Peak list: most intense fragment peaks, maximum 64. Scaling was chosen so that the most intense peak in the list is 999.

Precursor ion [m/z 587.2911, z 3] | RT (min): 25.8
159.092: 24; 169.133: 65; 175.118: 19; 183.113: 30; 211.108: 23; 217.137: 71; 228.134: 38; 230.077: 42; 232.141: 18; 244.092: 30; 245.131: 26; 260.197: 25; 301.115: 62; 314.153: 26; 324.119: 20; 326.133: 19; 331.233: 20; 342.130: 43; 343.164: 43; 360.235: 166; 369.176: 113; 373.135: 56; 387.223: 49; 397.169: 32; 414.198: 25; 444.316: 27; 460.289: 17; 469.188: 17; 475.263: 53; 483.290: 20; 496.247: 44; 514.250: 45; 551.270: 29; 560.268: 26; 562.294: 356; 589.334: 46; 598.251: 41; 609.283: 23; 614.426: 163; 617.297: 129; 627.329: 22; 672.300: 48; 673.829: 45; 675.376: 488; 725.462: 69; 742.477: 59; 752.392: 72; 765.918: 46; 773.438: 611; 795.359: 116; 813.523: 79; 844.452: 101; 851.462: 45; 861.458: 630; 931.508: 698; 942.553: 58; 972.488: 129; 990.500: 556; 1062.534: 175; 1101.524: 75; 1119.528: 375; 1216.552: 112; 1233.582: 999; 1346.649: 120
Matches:
1. LNDAINEEWLSDKGR, probability 0.99
Molecular formula: C75H118N22O27
Cleavages seen: 13 of 14
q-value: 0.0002
Protein match: 4Fe-4S Mo/W bis-MGD-type domain-containing protein (PPAR00522_LOCUS2517, A0A7S0YAQ0)
Residues whose order the peaks leave open: L1-N2
Ions assigned: 159.092 Imm-W, 175.118 y1, 211.108 b2-NH3, 228.134 b2, 230.077 int ND, 232.141 y2, 244.092 int NE, 301.115 int NDA, 326.133 b3-NH3, 343.164 b3, 360.235 y3, 373.135 int NEE, 397.169 b4-NH3, 414.198 b4, 475.263 y4, 551.270 y9-H2O 2+, 560.268 y9 2+, 562.294 y5, 617.297 y10 2+, 673.829 y11 2+, 675.376 y6, 861.458 y7, 972.488 y8-H2O, 990.500 y8, 1101.524 y9-H2O, 1119.528 y9, 1216.552 y10-NH3, 1233.582 y10

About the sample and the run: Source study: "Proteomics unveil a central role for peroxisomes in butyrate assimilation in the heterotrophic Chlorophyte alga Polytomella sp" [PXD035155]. The sample under study is from Polytomella sp. SAG 198.80. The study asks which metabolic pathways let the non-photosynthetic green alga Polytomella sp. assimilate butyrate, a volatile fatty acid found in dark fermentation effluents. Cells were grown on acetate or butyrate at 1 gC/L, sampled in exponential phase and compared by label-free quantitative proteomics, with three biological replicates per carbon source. Total cell proteins stacked in 12% SDS-PAGE, in-gel trypsin digestion; nanoLC-MS/MS on Ultimate 3000 RSLCnano with C18 column (80 min gradient) and Q Exactive HF; label-free MS1 quantification. Experimental condition: strain: SAG 198.80; material: cells; medium: HAP medium with acetate (1 gC/L); time: exponential growth phase. Cleaved with trypsin. MS used: Q Exactive HF.